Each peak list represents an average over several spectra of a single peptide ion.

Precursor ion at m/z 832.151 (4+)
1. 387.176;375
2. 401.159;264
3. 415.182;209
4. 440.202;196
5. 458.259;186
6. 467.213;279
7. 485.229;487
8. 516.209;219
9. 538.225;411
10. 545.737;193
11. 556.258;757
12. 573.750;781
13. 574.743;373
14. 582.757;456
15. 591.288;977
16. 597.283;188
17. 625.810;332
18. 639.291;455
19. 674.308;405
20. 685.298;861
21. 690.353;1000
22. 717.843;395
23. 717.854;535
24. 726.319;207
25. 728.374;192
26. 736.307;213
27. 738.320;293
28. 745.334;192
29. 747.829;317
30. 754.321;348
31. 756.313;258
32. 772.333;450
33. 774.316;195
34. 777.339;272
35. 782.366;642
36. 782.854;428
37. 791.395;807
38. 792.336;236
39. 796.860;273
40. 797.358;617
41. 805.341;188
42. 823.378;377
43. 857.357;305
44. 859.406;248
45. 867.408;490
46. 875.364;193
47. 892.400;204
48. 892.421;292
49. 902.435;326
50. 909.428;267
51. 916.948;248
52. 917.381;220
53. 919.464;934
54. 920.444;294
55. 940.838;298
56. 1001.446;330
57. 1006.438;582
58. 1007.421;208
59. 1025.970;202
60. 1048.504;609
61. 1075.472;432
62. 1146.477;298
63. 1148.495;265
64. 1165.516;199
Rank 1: AAAEAAAESYASALSEVAVEN[Deamidated]GTLEQTVSDLEK
Reliability: probable, 90%
Formula: C140H225N35O58
Intensity explained: 52%
Residues the ladder does not order: A1-A6, Y10-A11, S12-E16, A18-V19, N21-L24, S29-K33
Labelled peaks:
1. 387.176;375 internal-SEVA
2. 401.159;264 internal-VEN[Deamidated]G
3. 415.182;209 internal-AVEN[Deamidated]
4. 440.202;196 unassigned
5. 458.259;186 unassigned
6. 467.213;279 b6-H2O
7. 485.229;487 b6
8. 516.209;219 unassigned
9. 538.225;411 unassigned
10. 545.737;193 unassigned
11. 556.258;757 b7
12. 573.750;781 unassigned
13. 574.743;373 unassigned
14. 582.757;456 unassigned
15. 591.288;977 y5
16. 597.283;188 unassigned
17. 625.810;332 unassigned
18. 639.291;455 unassigned
19. 674.308;405 unassigned
20. 685.298;861 b8
21. 690.353;1000 y6
22. 717.843;395 unassigned
23. 717.854;535 y13++
24. 726.319;207 unassigned
25. 728.374;192 unassigned
26. 736.307;213 unassigned
27. 738.320;293 unassigned
28. 745.334;192 unassigned
29. 747.829;317 unassigned
30. 754.321;348 b9-H2O
31. 756.313;258 unassigned
32. 772.333;450 b9
33. 774.316;195 unassigned
34. 777.339;272 unassigned
35. 782.366;642 y14++
36. 782.854;428 unassigned
37. 791.395;807 y7
38. 792.336;236 unassigned
39. 796.860;273 unassigned
40. 797.358;617 unassigned
41. 805.341;188 unassigned
42. 823.378;377 y15-NH3++
43. 857.357;305 unassigned
44. 859.406;248 unassigned
45. 867.408;490 y16++
46. 875.364;193 unassigned
47. 892.400;204 unassigned
48. 892.421;292 unassigned
49. 902.435;326 y8-NH3
50. 909.428;267 unassigned
51. 916.948;248 y17++
52. 917.381;220 b10-H2O
53. 919.464;934 y8
54. 920.444;294 unassigned
55. 940.838;298 unassigned
56. 1001.446;330 unassigned
57. 1006.438;582 b11
58. 1007.421;208 unassigned
59. 1025.970;202 unassigned
60. 1048.504;609 y9
61. 1075.472;432 b12-H2O
62. 1146.477;298 b13-H2O
63. 1148.495;265 unassigned
64. 1165.516;199 unassigned

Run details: The sample material stems from Zea mays. Which fragmentation method? CID.